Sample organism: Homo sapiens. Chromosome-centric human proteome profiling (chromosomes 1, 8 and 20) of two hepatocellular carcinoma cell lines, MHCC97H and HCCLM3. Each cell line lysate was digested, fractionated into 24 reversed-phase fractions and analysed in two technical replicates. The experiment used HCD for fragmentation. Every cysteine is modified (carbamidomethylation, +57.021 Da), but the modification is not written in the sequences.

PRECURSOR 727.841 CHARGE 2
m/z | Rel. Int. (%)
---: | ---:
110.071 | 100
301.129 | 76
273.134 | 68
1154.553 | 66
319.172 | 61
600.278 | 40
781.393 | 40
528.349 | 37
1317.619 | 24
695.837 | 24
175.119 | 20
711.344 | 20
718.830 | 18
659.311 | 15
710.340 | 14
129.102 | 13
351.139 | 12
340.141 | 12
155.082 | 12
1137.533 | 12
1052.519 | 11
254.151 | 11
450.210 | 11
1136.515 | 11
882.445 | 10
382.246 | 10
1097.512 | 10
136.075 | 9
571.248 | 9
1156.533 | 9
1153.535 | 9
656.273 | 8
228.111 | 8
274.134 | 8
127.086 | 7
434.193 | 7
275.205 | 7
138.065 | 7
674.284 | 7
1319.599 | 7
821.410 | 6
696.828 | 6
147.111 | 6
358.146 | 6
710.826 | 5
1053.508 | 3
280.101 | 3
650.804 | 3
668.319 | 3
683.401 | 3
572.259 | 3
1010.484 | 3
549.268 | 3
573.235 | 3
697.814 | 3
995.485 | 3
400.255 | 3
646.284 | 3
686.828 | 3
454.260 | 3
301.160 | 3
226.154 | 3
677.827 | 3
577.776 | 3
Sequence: HYGSQTPLHDGSR (0.99)
PTMs: none
Molecular formula: C61H91N21O21
Theoretical neutral mass: 1453.6698 Da
Intensity explained: 64%
Organism: Homo sapiens
Neutral mass: 1453.667 Da
Order not fixed by the main ion series: P7-L8, G11-S12
Ion assignments:
| m/z | ion |
|---|---|
| 110.071 | imm. H |
| 136.075 | imm. Y |
| 175.119 | y1 |
| 273.134 | a2 |
| 301.129 | b2 |
| 301.160 | y3-H2O |
| 319.172 | y3 |
| 340.141 | b3-H2O |
| 358.146 | b3 |
| 434.193 | y4 |
| 549.268 | y10++ |
| 571.248 | y5 |
| 573.235 | b5 |
| 577.776 | y11++ |
| 650.804 | y12-NH3++ |
| 656.273 | b6-H2O |
| 659.311 | y12++ |
| 674.284 | b6 |
| 718.830 | parent-H2O++ |
| 781.393 | y7 |
| 882.445 | y8 |
| 1010.484 | y9 |
| 1097.512 | y10 |
| 1136.515 | b10 |
| 1137.533 | y11-NH3 |
| 1154.553 | y11 |
| 1317.619 | y12 |